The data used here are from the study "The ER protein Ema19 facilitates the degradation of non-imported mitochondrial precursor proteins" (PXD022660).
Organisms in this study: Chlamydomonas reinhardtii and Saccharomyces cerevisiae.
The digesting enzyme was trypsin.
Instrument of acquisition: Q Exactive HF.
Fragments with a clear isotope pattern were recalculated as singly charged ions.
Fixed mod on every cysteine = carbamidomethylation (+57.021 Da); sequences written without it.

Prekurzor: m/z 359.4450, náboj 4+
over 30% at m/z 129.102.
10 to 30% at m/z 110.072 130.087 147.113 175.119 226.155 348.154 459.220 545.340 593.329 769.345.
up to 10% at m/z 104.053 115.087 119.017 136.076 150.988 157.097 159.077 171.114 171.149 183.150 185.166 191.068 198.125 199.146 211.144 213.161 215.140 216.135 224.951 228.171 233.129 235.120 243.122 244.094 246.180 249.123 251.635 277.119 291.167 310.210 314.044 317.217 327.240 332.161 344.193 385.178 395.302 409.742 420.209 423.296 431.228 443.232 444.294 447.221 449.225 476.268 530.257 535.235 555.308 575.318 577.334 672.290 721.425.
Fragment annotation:
y1 147.11
y2 246.18
y3 317.22
y5 593.33
y6 721.43
y7++ 409.74
b2 216.14
b3 344.19
b4 459.22
b5 530.26
y1-H2O 129.10
y1-NH3 130.09
y2-H2O 228.17
b2-H2O 198.13
a4 431.23
internal-P[+15.9949]YA 348.15
internal-P[+15.9949]YAV 447.22
imm(Y) 136.08
Call: SKQDASPKP[+15.9949]YAVK (0.75)
Measured neutral mass: 1433.751 Da